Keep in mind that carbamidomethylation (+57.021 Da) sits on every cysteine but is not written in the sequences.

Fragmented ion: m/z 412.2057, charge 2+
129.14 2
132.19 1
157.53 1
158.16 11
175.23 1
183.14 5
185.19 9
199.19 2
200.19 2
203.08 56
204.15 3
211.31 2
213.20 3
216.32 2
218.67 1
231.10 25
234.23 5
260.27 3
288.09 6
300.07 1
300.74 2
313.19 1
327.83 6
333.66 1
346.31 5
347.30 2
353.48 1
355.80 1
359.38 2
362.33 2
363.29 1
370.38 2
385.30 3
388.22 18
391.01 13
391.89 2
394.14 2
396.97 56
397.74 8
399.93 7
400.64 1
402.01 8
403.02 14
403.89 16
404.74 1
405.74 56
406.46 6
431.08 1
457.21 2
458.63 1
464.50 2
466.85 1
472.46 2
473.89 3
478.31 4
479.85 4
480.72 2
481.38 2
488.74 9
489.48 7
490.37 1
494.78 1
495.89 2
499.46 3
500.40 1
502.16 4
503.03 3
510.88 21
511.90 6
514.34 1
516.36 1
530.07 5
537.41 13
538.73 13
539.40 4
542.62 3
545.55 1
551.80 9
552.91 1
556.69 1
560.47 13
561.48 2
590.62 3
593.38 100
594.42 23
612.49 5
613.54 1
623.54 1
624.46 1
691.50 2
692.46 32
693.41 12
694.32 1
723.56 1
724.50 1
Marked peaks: 593.38 y5, 203.08 a2, 692.46 y6, 231.10 b2, 594.42 y5+i, 403.02 precursor-H2O²⁺, 693.41 y6+i, 346.31 b3, 234.23 y2, 478.31 y4, 213.20 b2-H2O
Likeliest peptide: MVDMLSK
Conf.: near certain
Competing matches: none
Bonds covered: 4 of 6; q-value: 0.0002; Protein: Spliced leader RNA PSE-promoter transcription factor, putative (Tb07.27M11.650, Q57WR3); Location: 363-369; Organism: Trypanosoma brucei; Measured neutral mass: 822.397 Da; Residues the ladder does not order: M4-L5, S6-K7

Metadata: The sample was taken from Trypanosoma brucei brucei TREU927. Affinity-purified small subunit assembly intermediate of the Trypanosoma brucei mitochondrial ribosome was analysed by LC-MS/MS to inventory mitoribosomal proteins and maturation factors. The inventory supported a cryo-EM structure. No comparison groups are designed. Recorded for this sample: strain: TREU927; material: affinity-purified mitoribosomal small subunit assembly intermediate. The protease used was trypsin. Acquisition was done on LTQ Orbitrap Elite. Low-resolution MS/MS; allow 0.5 m/z on fragment masses.